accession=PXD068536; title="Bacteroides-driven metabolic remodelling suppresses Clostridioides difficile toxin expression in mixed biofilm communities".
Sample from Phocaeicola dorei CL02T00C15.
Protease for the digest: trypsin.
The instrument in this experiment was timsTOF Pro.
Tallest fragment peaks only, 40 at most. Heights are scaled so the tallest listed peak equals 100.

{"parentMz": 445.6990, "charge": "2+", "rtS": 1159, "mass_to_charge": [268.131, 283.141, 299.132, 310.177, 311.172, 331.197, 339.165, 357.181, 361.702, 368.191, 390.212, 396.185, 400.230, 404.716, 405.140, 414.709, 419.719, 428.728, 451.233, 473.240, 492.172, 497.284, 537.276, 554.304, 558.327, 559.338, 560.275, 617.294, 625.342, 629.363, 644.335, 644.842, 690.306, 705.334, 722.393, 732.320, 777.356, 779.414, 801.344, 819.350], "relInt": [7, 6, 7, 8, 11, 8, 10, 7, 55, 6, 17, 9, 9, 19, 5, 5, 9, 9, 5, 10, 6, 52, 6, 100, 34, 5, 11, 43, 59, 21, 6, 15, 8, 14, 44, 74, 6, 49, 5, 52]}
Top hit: ASDGSYYK
How sure: confident, 99%
Also possible: none found
Modifications: none; Molecular formula: C39H55N9O15; Calculated mass: 889.3818 Da; Cleavages seen: 6 of 7; Measured neutral mass: 889.383 Da
Matched peaks: 310.177 (y2) | 473.240 (y3) | 560.275 (y4) | 617.294 (y5) | 732.320 (y6) | 801.344 (y7-H2O) | 819.350 (y7)